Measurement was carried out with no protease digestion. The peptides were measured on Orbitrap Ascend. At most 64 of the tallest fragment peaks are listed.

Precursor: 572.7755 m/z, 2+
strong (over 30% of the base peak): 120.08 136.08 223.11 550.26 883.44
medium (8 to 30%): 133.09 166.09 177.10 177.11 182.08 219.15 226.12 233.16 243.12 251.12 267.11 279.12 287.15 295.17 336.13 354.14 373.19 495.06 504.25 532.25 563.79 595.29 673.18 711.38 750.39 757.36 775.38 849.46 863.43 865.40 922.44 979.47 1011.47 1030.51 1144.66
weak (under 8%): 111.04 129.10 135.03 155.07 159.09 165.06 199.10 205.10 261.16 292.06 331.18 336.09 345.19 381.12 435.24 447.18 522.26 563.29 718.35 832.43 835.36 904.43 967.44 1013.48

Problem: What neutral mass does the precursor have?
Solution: Computed: 1143.536 Da. Method: (m/z − 1.00728) × 2.

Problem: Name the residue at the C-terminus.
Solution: It is phenylalanine (F).

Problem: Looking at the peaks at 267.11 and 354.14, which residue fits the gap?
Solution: Between the peaks lies a gap of 87.03, matching serine (S), for which the residue mass is 87.03.

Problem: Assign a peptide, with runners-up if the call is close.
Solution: EHSPVPAGFGF - 0.99

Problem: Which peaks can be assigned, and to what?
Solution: immonium F at 120.08; y1 at 166.09; y2-18 at 205.10; y2 at 223.11; int(PAG) at 226.12; b2 at 267.11; b3-18 at 336.13; b3 at 354.14; int(PAGF) at 373.19; a5 at 522.26; b5-18 at 532.25; b5 at 550.26; y6 at 595.29; b7 at 718.35; b8-18 at 757.36; b8 at 775.38; b9-18 at 904.43; b9 at 922.44; b10 at 979.47

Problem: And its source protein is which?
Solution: BRCA1-associated protein (BRAP, Q7Z569), residues 14 to 24.

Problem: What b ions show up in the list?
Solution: b2, b3, b5, b7, b8, b9 and b10.

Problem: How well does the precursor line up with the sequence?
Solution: The calculated m/z comes out at 572.7747, for an error of +1.3 ppm.